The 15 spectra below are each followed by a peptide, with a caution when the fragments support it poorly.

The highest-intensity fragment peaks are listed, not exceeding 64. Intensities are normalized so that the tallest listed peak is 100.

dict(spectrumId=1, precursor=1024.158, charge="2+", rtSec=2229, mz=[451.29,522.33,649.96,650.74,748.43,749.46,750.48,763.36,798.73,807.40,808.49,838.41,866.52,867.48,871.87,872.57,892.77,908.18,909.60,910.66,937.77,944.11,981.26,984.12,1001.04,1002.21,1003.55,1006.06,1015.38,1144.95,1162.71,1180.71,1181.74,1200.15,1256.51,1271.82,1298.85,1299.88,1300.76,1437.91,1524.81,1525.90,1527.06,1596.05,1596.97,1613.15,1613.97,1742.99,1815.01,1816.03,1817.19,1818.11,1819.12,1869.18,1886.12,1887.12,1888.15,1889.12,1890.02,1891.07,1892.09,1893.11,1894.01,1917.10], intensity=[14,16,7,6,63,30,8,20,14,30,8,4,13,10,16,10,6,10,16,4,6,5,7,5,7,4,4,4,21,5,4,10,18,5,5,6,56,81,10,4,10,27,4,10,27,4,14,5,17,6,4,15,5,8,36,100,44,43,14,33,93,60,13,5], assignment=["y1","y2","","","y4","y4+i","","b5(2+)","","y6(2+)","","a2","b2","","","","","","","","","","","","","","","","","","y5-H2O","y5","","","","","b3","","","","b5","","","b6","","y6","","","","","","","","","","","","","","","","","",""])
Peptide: [TMTpro]-EK[TMTpro]K[TMTpro]PEAK[TMTpro] via the M+1 peak (very likely, 95%)
Calculated mass: 2045.2991 Da | Explained intensity: 24% | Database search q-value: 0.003

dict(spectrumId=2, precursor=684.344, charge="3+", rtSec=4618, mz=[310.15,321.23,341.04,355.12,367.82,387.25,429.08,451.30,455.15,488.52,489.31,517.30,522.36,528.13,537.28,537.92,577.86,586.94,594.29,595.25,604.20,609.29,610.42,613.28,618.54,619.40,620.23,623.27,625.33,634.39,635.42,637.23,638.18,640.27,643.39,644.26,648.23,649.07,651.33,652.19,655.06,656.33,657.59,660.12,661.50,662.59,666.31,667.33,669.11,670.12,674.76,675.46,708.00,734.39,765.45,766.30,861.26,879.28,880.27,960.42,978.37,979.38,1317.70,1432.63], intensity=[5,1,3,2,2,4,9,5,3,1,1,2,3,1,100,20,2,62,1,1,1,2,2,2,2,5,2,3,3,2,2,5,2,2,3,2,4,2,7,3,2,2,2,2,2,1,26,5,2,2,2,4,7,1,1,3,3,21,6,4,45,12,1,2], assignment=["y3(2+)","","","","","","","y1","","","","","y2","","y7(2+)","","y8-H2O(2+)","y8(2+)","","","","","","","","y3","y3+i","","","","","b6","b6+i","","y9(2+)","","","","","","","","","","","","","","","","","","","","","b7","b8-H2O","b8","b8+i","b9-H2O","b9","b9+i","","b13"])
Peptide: SDDDGFEIVPIEDPAK[TMTpro] (near certain, 99%)
Calculated mass: 2050.0067 Da | Explained intensity: 66% | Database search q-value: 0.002

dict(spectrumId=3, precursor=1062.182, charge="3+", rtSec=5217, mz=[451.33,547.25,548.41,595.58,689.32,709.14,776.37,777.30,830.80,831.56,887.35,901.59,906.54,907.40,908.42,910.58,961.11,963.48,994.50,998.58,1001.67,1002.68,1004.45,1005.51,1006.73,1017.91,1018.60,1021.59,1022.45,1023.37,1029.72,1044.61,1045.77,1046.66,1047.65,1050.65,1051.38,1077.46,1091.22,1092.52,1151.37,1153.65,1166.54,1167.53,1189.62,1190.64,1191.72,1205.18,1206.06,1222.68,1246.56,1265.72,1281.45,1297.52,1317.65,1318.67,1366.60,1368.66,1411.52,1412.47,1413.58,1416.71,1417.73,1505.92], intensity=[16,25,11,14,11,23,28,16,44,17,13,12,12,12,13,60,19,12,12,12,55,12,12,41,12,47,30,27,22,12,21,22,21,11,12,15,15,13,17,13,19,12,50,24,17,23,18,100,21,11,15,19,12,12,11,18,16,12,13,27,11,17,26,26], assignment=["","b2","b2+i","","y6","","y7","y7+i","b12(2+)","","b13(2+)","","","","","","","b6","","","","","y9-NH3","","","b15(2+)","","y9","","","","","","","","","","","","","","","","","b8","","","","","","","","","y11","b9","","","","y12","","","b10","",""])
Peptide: [TMTpro]-IEPGDM[Oxidation]LLQVNEINFENMSNDDAVR via the M+1 peak (toss-up, 40%) / [TMTpro]-IEP[Oxidation]GDMLLQVNEINFENMSNDDAVR via the M+1 peak (long shot, 20%) / [TMTpro]-IEPGDM[Oxidation]LLQVN[Deamidated]EINFENMSNDDAVR (long shot, 15%) / [TMTpro]-IEPGDM[Oxidation]LLQ[Deamidated]VNEINFENMSNDDAVR (long shot, 5%)

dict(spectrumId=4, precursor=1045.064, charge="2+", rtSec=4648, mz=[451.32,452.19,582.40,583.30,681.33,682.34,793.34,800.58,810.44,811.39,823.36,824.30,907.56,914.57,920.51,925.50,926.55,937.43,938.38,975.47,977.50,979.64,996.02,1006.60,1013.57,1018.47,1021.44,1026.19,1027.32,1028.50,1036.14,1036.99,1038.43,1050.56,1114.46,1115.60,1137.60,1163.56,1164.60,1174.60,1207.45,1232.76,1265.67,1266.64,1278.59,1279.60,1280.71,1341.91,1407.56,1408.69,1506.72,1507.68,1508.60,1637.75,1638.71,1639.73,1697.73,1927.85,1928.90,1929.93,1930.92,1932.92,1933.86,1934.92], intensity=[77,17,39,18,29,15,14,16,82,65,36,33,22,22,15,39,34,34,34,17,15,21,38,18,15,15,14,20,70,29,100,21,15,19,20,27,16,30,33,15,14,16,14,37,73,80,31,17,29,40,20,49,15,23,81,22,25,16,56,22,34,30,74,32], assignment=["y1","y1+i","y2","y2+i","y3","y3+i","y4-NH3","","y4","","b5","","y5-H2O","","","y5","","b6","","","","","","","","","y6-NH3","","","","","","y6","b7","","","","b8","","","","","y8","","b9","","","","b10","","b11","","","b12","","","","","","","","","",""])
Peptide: [TMTpro]-SSSQENLLDEVMK[TMTpro] via the M+1 peak (near certain, 99%)
Calculated mass: 2087.1066 Da | Explained intensity: 32% | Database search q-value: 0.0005

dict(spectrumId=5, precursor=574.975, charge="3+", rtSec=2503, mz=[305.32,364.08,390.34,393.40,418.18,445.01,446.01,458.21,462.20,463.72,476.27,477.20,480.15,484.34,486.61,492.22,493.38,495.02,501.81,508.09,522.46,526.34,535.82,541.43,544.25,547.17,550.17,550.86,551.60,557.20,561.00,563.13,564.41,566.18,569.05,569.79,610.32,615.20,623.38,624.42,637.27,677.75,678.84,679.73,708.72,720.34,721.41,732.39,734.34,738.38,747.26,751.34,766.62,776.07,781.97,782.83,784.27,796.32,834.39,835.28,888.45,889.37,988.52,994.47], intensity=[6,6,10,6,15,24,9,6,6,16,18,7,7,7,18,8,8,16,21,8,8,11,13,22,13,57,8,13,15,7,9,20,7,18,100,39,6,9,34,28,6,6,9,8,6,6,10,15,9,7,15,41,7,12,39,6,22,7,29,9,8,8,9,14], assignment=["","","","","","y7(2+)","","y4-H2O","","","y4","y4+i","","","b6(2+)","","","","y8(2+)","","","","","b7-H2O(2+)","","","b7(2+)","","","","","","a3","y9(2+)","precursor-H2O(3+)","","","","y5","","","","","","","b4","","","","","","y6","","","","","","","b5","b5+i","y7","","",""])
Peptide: [TMTpro]-GMVQNHQFSTLR via the M+1 peak (near certain, 98%)
Calculated mass: 1720.9004 Da | Explained intensity: 39% | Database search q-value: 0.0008

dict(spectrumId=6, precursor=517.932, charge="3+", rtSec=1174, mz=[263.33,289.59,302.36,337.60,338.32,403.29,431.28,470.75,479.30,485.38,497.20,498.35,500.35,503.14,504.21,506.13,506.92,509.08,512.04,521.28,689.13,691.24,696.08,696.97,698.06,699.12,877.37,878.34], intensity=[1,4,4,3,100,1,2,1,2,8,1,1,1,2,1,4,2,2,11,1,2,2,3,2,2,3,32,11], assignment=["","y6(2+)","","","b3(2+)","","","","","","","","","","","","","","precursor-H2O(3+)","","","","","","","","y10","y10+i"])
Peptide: [TMTpro]-RVN[Deamidated]GEGGSGGNSR (toss-up, 60%)

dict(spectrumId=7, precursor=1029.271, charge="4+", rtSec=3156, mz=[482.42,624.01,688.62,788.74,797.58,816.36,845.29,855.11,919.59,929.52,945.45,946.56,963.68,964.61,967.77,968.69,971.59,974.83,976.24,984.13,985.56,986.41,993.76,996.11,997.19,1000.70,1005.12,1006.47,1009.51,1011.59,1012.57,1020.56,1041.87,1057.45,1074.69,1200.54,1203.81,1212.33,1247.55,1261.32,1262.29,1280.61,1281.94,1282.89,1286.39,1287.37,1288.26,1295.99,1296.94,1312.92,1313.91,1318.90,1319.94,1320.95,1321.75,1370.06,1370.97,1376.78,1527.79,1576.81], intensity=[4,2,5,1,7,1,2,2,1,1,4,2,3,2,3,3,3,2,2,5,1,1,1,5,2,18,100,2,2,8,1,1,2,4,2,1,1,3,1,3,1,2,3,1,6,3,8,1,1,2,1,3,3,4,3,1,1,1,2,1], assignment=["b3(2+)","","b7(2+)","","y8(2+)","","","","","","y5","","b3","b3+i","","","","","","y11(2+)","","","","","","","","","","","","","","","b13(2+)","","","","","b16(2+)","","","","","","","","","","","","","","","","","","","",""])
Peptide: [TMTpro]-LLK[TMTpro]PGEEPSEY[Phospho]TDEEDTK[TMTpro]DHNK[TMTpro]QD (toss-up, 55%) / [TMTpro]-LLK[TMTpro]PGEEPS[Phospho]EYTDEEDTK[TMTpro]DHNK[TMTpro]QD (long shot, 25%) / [TMTpro]-LLK[TMTpro]PGEEPSEYT[Phospho]DEEDTK[TMTpro]DHNK[TMTpro]QD (long shot, 15%)
These differ only in where the modification sits.

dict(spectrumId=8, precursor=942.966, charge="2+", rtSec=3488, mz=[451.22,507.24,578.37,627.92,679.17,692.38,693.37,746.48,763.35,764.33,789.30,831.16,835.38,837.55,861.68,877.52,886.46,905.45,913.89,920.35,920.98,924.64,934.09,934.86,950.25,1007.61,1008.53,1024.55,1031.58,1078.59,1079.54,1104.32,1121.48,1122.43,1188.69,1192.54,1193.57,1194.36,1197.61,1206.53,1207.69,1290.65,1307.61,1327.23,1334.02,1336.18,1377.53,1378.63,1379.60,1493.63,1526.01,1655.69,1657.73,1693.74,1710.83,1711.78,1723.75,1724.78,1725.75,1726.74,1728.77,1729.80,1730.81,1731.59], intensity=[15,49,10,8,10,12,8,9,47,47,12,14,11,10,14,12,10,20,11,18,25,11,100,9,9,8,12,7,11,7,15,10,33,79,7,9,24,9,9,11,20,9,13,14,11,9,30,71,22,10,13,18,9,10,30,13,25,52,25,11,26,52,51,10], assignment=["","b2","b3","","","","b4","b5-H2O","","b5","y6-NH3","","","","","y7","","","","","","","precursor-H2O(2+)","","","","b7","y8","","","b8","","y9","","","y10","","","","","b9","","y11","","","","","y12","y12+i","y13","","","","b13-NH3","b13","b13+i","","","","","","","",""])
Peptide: [TMTpro]-SDAN[Deamidated]APFAQWSTER (very likely, 85%)
Calculated mass: 1883.8974 Da | Explained intensity: 39%

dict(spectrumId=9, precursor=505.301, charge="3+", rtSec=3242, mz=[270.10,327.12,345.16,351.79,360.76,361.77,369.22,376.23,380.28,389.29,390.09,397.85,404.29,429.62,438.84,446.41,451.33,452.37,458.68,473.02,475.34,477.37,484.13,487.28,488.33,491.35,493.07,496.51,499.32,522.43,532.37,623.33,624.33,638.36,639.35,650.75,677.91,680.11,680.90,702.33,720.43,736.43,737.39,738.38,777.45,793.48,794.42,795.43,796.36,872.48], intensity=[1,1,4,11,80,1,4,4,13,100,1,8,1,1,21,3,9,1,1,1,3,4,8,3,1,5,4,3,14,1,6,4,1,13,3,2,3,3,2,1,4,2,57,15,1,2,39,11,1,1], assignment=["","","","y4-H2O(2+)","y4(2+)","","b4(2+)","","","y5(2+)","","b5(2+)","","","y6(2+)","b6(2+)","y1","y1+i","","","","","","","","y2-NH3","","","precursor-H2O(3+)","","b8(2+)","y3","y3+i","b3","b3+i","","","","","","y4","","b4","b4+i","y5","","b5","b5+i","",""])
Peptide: [TMTpro]-YGLVGPN[Deamidated]GK[TMTpro] (very likely, 95%)
Calculated mass: 1512.8797 Da | Explained intensity: 85% | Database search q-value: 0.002

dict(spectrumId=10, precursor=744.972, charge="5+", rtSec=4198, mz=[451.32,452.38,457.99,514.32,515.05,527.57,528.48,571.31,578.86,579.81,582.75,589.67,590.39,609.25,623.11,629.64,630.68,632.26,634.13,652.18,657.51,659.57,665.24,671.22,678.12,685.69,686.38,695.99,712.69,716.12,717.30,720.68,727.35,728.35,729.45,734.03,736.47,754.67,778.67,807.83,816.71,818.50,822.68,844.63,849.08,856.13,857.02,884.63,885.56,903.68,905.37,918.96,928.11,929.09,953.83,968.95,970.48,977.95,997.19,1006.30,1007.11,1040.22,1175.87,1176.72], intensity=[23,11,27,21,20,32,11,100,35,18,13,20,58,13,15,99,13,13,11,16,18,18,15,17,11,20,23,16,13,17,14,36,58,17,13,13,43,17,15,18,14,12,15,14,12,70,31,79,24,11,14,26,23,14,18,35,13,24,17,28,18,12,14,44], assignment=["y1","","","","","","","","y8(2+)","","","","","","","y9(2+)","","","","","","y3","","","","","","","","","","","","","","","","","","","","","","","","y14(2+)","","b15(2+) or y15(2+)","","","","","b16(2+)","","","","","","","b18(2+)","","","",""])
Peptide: DTLPQSESHQEESWLSVGPGGEITELPASAHK[TMTpro] (very likely, 90%)
Calculated mass: 3719.8240 Da | Explained intensity: 24% | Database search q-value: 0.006

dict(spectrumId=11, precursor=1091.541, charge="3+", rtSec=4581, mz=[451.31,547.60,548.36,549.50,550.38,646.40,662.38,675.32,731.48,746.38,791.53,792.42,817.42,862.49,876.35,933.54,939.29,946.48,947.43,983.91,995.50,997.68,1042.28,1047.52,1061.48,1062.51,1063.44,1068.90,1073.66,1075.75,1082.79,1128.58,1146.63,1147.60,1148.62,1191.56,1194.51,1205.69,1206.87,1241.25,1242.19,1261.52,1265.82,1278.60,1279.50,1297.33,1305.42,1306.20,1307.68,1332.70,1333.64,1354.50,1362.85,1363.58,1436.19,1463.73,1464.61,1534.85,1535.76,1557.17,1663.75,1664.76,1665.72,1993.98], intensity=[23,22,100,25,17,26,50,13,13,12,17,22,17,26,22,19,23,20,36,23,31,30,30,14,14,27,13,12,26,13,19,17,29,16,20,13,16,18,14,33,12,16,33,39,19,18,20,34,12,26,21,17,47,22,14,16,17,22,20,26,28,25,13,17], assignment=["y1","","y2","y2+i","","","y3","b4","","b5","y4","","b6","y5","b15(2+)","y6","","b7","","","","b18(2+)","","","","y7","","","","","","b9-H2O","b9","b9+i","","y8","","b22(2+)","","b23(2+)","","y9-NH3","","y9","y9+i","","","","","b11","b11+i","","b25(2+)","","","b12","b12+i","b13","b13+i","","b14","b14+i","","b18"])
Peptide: [TMTpro]-EAGIAAESLGEMAESSGVSEEAAENPK[TMTpro] via the M+1 peak (near certain, 99%)
Calculated mass: 3270.6059 Da | Explained intensity: 57% | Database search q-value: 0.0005

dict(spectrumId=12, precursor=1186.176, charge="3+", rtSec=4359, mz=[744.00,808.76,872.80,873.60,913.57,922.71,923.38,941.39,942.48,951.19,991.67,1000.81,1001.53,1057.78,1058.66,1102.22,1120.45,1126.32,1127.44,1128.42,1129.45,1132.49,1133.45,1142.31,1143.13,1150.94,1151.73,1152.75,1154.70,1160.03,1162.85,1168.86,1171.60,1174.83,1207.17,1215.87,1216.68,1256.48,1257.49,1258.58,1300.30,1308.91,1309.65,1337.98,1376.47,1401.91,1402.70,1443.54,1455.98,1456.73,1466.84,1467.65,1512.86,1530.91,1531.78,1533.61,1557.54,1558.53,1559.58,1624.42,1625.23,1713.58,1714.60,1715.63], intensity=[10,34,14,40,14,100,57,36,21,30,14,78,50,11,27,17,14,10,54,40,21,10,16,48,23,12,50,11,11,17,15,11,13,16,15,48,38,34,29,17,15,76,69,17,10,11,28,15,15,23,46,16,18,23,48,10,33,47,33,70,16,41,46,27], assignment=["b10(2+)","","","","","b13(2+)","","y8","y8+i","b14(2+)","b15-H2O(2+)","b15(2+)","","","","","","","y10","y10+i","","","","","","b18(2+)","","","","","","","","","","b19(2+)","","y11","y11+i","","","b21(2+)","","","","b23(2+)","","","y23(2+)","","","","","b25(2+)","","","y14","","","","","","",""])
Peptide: EDM[Oxidation]AALEK[TMTpro]DYEEVGVDSVEGEGEEEGEEY (near certain, 99%)
Calculated mass: 3555.5055 Da | Explained intensity: 35% | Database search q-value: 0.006

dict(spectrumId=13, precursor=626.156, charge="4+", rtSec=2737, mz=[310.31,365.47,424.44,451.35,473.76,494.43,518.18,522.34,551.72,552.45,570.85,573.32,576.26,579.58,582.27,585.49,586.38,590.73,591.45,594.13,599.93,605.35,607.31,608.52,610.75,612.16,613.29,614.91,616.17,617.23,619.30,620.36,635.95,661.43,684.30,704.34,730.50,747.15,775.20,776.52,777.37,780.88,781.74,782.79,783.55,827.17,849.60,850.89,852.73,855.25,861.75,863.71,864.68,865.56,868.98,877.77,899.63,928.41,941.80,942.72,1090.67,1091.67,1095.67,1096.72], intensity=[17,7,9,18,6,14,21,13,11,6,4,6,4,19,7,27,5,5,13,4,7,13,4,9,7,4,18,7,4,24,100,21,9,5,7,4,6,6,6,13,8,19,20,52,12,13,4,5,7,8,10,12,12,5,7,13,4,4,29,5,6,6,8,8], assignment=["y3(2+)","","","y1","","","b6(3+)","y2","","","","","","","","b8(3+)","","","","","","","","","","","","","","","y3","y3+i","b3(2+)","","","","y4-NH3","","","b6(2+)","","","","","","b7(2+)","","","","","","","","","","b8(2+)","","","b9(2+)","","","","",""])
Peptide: [TMTpro]-K[TMTpro]TK[TMTpro]PLATTQPAK[TMTpro] via the M+1 peak (near certain, 99%)
Calculated mass: 2499.5895 Da | Explained intensity: 39% | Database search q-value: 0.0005

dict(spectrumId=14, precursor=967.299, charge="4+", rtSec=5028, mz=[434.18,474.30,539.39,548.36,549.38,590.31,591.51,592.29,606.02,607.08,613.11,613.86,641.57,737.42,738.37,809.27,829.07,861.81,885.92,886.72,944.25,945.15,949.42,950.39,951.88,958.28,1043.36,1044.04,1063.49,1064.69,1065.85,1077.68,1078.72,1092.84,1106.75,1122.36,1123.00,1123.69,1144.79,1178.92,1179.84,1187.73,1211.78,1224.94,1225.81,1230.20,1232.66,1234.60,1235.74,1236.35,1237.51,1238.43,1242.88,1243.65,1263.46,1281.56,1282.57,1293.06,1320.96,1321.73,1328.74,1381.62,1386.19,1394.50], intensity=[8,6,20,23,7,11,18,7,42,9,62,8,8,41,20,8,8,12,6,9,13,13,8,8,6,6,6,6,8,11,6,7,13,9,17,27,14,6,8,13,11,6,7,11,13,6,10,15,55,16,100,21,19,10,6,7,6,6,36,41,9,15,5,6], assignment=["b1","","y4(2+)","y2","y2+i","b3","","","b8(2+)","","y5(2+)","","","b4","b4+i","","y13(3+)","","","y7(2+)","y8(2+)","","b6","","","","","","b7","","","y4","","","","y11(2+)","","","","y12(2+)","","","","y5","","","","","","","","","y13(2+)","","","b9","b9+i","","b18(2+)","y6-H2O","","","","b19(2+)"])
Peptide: [TMTpro]-EGVFPDNFAVQINELDK[TMTpro]DFPK[TMTpro]PK[TMTpro] via the M+2 peak (very likely, 90%) / [TMTpro]-EGVFPDN[Deamidated]FAVQINELDK[TMTpro]DFPK[TMTpro]PK[TMTpro] via the M+1 peak (long shot, 5%)
The 1 Da shift has two readings: isotope or deamidation.
Calculated mass: 3863.1616 Da | Explained intensity: 47% | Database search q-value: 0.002

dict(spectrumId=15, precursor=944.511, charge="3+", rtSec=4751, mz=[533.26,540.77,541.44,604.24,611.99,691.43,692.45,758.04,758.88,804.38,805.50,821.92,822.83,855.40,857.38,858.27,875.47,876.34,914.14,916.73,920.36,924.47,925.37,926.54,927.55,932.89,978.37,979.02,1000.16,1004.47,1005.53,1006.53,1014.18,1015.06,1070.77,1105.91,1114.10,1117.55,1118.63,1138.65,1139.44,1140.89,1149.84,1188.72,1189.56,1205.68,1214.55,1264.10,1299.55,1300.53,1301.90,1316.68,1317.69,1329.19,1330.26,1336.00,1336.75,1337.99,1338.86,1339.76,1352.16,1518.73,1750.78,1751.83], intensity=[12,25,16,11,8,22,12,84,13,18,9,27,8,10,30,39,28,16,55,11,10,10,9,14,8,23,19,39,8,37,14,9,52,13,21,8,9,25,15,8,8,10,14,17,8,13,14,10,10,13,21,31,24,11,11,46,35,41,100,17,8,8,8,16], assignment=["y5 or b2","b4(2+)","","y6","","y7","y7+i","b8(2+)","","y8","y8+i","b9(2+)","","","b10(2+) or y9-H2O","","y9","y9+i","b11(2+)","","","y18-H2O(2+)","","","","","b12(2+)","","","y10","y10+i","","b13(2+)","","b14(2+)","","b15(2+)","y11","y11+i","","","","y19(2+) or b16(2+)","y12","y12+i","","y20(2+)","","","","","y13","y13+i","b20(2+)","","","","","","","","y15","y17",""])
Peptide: [TMTpro]-VEK[TMTpro]DTMSDQALEALSASLGTR via the M+1 peak (near certain, 99%)
Calculated mass: 2829.5039 Da | Explained intensity: 53% | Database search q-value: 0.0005

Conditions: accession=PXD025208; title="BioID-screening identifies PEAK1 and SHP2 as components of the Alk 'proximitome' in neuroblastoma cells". The sample originates from Homo sapiens. Streptavidin pull-down of biotinylated proteins, on-bead LysC/trypsin digestion, TMTpro 16-plex labelling, high-pH reversed-phase fractionation into 5 fractions; nanoLC C18 on Orbitrap Fusion Lumos, SPS-MS3 reporter quantitation. Digestion of the proteins employed trypsin. Measured on Orbitrap Fusion Lumos (CID). MS2 resolution: low (0.5 m/z tolerance).